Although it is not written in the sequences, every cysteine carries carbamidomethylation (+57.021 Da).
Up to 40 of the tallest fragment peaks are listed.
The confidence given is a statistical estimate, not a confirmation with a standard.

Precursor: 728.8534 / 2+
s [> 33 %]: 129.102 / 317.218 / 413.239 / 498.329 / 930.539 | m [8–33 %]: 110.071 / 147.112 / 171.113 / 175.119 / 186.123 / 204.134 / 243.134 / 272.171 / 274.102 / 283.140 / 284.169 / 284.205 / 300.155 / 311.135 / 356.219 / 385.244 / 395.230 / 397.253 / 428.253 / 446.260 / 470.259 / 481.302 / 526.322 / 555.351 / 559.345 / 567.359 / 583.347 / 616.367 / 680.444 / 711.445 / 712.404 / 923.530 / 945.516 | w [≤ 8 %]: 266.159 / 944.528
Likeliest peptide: EGSMENEIAVLHK (0.90)
Monoisotopic mass: 1455.7028 Da
Mass error: -7.2 ppm
Explained intensity: 18%
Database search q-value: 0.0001
From protein: Calcium/calmodulin-dependent protein kinase type 1 (Camk1, Q91YS8)
Location: 60-72
Organism: Mus musculus
Observed mass: 1455.692 Da
Order not fixed by the main ion series: E1-S3, M4-E5, N6-E7, A9-V10
Interpreted peaks: H immonium (110.071) | y(1)-H2O (129.102) | y(1) (147.112) | y(2)-H2O (266.159) | b(3) (274.102) | y(2) (284.169) | y(3) (397.253) | y(5) (567.359) | y(6) (680.444) | y(8) (923.530)

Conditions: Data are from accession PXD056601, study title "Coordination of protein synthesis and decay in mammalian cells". Sample organism: Mus musculus. The digestion used trypsin. MS instrument: Orbitrap Exploris 480 | fragmentation: HCD.